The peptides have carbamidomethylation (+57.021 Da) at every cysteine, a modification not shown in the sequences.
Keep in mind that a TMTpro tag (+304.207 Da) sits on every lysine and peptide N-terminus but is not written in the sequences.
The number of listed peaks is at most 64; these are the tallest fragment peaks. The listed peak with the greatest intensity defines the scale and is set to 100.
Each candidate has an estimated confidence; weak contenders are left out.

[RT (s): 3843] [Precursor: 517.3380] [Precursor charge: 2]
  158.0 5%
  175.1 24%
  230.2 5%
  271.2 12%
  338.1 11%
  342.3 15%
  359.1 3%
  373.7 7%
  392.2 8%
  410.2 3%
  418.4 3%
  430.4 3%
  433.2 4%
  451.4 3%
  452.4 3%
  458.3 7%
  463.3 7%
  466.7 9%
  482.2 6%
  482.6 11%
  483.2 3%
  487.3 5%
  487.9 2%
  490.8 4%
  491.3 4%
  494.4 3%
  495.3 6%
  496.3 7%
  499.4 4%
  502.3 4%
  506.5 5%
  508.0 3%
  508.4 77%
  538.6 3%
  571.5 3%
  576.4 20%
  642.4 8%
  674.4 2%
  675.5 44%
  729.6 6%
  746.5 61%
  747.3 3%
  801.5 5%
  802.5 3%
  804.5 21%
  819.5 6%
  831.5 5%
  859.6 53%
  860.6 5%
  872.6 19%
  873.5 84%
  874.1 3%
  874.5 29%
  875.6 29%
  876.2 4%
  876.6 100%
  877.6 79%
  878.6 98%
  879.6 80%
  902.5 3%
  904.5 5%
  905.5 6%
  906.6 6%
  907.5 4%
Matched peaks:
175.1 → y1 +R
458.3 → y4 +VAL
642.4 → y6 +AL
392.2 → b1 +S
463.3 → b2 +A
576.4 → b3 +L
675.5 → b4 +V
746.5 → b5 +A
859.6 → b6 +L
271.2 → y2-NH3
342.3 → y3-NH3
508.4 → prec-H2O 2+
747.3 → b5 isotope
860.6 → b6 isotope
Best match: SALVALR
Assignment confidence: confident, 99%
Monoisotopic mass: 1032.6616 Da; Precursor error: -0.2 ppm; Cleavages seen: 6 of 6; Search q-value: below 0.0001; Precursor neutral mass: 1032.661 Da; Order not fixed by the main ion series: none

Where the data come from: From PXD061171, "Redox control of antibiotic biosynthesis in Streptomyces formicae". The material is from Streptomyces formicae. Recorded for this sample: material: whole-cell biomass; medium: SFM agar; time: 5 days growth. Digested with trypsin. The measurements used Orbitrap Eclipse as the mass spectrometer and CID for fragmentation. Fragments were measured at unit resolution, so match them within 0.5 m/z.